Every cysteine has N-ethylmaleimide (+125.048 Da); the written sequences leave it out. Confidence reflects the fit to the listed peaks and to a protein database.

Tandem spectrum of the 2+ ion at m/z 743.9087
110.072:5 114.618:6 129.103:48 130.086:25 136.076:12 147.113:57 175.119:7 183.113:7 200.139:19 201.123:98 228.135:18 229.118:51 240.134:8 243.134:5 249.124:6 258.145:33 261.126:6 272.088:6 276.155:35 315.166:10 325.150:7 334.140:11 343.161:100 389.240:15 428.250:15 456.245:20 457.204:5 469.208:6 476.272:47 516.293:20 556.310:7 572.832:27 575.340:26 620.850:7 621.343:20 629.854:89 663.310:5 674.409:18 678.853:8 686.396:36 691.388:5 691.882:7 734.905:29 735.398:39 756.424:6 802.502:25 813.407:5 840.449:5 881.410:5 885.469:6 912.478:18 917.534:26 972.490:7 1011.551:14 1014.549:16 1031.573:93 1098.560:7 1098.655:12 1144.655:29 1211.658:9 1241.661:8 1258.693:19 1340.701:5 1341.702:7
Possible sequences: {"DLNINDKVVSLEK": "99%"}
Modifications: none; Calculated monoisotopic mass: 1485.8039 Da; Precursor error: -0.7 ppm; Matched intensity: 88%; Backbone bonds with an ion: 12 of 12; Source protein: Rho-associated protein kinase (Rok, Q9U779); Protein's organism: Drosophila melanogaster; Measured neutral mass: 1485.803 Da; Stretches of unproven order: none
Peak identities: 129.103 -> y(1)-H2O; 130.086 -> y(1)-NH3; 147.113 -> y(1); 200.139 -> LN-CO internal; 201.123 -> a(2); 228.135 -> LN internal; 229.118 -> b(2); 243.134 -> LE internal; 258.145 -> y(2)-H2O; 276.155 -> y(2); 315.166 -> a(3); 325.150 -> b(3)-H2O; 343.161 -> b(3); 389.240 -> y(3); 428.250 -> a(4); 456.245 -> b(4); 457.204 -> NIND internal; 476.272 -> y(4); 516.293 -> y(9)++; 572.832 -> y(10)++; 575.340 -> y(5); 620.850 -> y(11)-H2O++; 621.343 -> y(11)-NH3++; 629.854 -> y(11)++; 674.409 -> y(6); 686.396 -> y(12)++; 734.905 -> p-H2O++; 735.398 -> p-NH3++; 802.502 -> y(7); 813.407 -> b(7); 912.478 -> b(8); 917.534 -> y(8); 1011.551 -> b(9); 1014.549 -> y(9)-NH3; 1031.573 -> y(9); 1144.655 -> y(10); 1211.658 -> b(11); 1258.693 -> y(11); 1340.701 -> b(12); 1341.702 -> b(12) isotope

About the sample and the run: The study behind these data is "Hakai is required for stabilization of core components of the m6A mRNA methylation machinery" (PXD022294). Sample: Drosophila melanogaster. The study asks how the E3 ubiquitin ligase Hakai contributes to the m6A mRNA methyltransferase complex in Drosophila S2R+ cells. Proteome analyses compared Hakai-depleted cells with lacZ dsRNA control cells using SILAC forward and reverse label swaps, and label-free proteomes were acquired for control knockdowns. Experimental condition: strain: S2R+; material: cells; genotype: control knockdown (lacZ dsRNA). Protease used: trypsin. Spectra were recorded on Q Exactive Plus using HCD fragmentation.